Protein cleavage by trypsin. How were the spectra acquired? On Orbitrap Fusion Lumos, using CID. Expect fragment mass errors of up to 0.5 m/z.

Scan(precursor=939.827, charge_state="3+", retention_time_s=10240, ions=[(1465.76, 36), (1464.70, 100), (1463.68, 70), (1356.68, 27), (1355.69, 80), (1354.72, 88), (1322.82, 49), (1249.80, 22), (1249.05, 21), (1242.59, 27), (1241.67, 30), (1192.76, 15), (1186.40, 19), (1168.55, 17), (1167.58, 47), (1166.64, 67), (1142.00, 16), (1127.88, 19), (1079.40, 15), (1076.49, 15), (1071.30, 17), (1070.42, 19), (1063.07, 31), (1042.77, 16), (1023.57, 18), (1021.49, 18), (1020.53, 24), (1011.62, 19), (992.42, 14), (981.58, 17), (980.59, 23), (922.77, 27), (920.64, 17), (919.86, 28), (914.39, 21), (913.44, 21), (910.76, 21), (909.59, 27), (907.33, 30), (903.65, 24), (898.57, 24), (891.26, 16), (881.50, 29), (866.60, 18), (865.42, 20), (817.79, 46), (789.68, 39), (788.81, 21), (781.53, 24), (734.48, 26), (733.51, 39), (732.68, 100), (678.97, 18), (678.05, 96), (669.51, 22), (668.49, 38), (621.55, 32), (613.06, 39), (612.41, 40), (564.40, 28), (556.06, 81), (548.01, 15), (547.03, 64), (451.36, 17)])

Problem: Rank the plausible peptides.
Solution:
#1 [TMTpro]-TYVLQNSMLPSIWDMGLELFR 99%

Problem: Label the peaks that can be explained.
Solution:
y4: 564.40
b3: 668.49
y12++: 732.68
y6: 734.48
b4: 781.53
y13++: 788.81
y7: 865.42
b5: 909.59
b13++: 919.86
y8: 980.59
y8 13C: 981.58
b6: 1023.57
b15++: 1042.77
b17++: 1127.88
y9: 1166.64
y9 13C: 1167.58
b8: 1241.67
b8 13C: 1242.59
b9: 1354.72
b9 13C: 1355.69
y12: 1463.68